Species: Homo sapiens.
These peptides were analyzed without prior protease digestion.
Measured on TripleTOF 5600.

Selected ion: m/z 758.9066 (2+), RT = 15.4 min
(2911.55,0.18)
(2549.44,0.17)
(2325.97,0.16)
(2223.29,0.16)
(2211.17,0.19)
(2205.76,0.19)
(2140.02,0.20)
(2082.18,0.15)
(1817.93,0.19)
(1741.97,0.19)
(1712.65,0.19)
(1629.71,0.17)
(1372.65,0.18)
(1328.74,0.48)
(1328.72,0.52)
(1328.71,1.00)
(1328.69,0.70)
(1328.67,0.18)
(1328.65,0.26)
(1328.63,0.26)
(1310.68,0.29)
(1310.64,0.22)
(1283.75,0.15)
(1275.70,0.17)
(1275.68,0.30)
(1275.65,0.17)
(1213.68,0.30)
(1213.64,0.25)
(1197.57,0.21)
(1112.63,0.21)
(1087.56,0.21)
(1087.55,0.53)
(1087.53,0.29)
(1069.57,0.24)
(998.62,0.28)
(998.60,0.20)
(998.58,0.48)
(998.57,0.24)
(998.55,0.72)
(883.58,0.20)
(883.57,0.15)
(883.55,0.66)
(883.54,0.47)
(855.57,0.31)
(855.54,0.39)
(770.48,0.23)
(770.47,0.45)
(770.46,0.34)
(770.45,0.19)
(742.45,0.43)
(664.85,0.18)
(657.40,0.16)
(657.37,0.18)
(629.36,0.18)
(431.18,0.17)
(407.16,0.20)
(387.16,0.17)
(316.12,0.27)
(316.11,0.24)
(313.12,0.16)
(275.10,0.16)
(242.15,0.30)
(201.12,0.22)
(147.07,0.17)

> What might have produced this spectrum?
IQGTRTIIDNTDLG (0.99)

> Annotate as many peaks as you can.
1275.65 y12, 242.15 b2, 657.37 b6, 770.45 b7, 883.54 b8, 998.57 b9, 1112.63 b10, 1213.64 b11, 1328.69 b12, 664.85 b12^2, 1310.68 b12-H2O, 742.45 a7, 855.54 a8